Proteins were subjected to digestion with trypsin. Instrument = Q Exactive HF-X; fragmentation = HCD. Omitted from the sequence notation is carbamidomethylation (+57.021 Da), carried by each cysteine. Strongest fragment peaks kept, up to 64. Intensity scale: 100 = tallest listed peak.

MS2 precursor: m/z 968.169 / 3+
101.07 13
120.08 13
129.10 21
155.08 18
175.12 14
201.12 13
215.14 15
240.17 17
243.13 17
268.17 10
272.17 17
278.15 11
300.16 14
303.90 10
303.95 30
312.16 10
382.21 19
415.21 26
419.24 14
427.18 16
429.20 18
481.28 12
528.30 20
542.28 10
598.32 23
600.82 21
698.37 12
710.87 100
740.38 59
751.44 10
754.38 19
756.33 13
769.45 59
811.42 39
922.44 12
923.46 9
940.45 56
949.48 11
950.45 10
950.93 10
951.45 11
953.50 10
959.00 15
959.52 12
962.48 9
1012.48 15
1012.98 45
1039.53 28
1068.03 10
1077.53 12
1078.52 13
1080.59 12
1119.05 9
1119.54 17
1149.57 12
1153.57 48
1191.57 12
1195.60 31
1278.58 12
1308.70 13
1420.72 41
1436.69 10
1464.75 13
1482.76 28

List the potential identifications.
#1 LEGEIKVPDVDISSPGINVEAPDIHMK, secure

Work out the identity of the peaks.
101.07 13 ?
120.08 13 ?
129.10 21 y1-H2O
155.08 18 internal PG
175.12 14 ?
201.12 13 internal IS
215.14 15 a2
240.17 17 ?
243.13 17 b2
268.17 10 internal PGI
272.17 17 ?
278.15 11 y2
300.16 14 b3
303.90 10 ?
303.95 30 ?
312.16 10 internal VPD
382.21 19 internal PGIN
415.21 26 y3
419.24 14 ?
427.18 16 internal PDVD
429.20 18 b4
481.28 12 internal PGINV
528.30 20 y4
542.28 10 b5
598.32 23 b11++
600.82 21 ?
698.37 12 b13++
710.87 100 y13++
740.38 59 y6
751.44 10 b7-H2O
754.38 19 y14++
756.33 13 ?
769.45 59 b7
811.42 39 y7
922.44 12 y8-H2O
923.46 9 ?
940.45 56 y8
949.48 11 ?
950.45 10 ?
950.93 10 ?
951.45 11 ?
953.50 10 ?
959.00 15 ?
959.52 12 ?
962.48 9 precursor-NH3+++
1012.48 15 ?
1012.98 45 ?
1039.53 28 y9
1068.03 10 ?
1077.53 12 ?
1078.52 13 ?
1080.59 12 b10
1119.05 9 ?
1119.54 17 ?
1149.57 12 ?
1153.57 48 y10
1191.57 12 ?
1195.60 31 ?
1278.58 12 ?
1308.70 13 b12
1420.72 41 y13
1436.69 10 ?
1464.75 13 b14-H2O
1482.76 28 b14